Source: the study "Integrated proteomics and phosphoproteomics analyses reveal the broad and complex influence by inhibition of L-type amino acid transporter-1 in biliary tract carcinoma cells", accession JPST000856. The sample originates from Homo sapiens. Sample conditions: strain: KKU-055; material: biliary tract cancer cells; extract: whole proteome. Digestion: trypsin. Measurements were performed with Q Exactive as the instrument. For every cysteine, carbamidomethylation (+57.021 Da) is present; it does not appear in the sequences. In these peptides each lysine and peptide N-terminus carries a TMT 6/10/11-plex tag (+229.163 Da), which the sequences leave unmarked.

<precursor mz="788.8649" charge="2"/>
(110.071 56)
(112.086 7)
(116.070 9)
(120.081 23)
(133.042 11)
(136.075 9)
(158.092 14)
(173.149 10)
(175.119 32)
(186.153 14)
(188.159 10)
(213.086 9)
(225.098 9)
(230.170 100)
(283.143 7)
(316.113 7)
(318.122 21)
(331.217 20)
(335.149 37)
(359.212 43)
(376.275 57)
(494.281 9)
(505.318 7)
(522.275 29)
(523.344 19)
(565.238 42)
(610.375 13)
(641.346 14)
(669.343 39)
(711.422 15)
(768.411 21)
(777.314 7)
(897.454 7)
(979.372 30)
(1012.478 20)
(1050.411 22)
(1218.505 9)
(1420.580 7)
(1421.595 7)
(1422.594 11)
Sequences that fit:
#1 EYFVEDTECR (99%)
Elemental formula: C65[13C]4H102N15[15N]O24S | Calculated mass: 1575.7078 Da | Error: +4.7 ppm | Intensity explained: 61% | Bonds covered: 8 of 9 | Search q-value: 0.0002 | Protein: Prolyl 3-hydroxylase 2 (P3H2, Q8IVL5) | Residues: 239-248 | Protein's organism: Homo sapiens | Order taken from the database: T7-E8
Explained peaks: 112.086 is imm(R-NH3); 120.081 is imm(F); 133.042 is imm(C(cam)); 136.075 is imm(Y); 158.092 is y(1)-NH3+; 175.119 is y(1)+; 230.170 is cleaved tag; 318.122 is y(2)-NH3+; 331.217 is a(1)+; 335.149 is y(2)+; 359.212 is b(1)+; 494.281 is a(2)+; 522.275 is b(2)+; 565.238 is y(4)+; 641.346 is a(3)+; 669.343 is b(3)+; 768.411 is b(4)+; 897.454 is b(5)+; 1012.478 is b(6)+; 1218.505 is y(9)+